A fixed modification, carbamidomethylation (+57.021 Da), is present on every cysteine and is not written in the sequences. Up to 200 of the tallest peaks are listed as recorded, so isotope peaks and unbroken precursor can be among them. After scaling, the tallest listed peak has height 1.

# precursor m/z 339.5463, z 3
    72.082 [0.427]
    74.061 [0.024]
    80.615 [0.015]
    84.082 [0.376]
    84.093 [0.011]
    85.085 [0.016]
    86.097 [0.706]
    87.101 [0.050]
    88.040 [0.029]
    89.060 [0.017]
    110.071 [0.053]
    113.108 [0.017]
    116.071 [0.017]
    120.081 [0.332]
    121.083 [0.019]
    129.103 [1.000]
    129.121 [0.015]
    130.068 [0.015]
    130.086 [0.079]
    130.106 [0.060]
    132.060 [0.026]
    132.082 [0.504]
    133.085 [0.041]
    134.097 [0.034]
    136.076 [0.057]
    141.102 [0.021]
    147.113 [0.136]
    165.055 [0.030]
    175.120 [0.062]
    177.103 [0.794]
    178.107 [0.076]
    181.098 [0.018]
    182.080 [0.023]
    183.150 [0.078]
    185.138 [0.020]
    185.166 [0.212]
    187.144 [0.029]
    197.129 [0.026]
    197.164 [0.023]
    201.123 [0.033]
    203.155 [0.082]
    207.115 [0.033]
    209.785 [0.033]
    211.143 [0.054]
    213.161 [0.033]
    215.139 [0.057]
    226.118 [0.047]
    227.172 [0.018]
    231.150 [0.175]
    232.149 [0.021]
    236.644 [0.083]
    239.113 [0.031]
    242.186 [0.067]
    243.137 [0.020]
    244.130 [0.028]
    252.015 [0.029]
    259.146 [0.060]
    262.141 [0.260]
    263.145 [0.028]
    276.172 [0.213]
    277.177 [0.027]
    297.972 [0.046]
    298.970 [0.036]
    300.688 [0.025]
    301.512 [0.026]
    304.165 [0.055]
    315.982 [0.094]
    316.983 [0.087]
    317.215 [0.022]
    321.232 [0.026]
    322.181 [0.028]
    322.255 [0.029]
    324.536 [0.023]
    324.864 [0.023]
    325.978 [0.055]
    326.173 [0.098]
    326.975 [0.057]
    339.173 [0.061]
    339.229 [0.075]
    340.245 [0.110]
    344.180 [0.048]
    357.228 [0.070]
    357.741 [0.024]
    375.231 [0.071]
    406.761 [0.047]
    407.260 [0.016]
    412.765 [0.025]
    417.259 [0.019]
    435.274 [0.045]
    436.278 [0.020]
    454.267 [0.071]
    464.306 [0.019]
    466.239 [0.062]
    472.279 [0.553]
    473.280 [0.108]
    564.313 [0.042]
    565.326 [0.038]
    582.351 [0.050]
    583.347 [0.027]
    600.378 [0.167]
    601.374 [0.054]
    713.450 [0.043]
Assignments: none
Plausible peptides: no reliable match
Neutral mass: 1015.617 Da

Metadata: The specimen is from Homo sapiens. Experimental condition: material: kidney biopsy, formalin-fixed paraffin-embedded; clinical group: focal segmental glomerulosclerosis (children). Cleaved with trypsin. Fragment spectra were generated by HCD and measured on Q Exactive HF.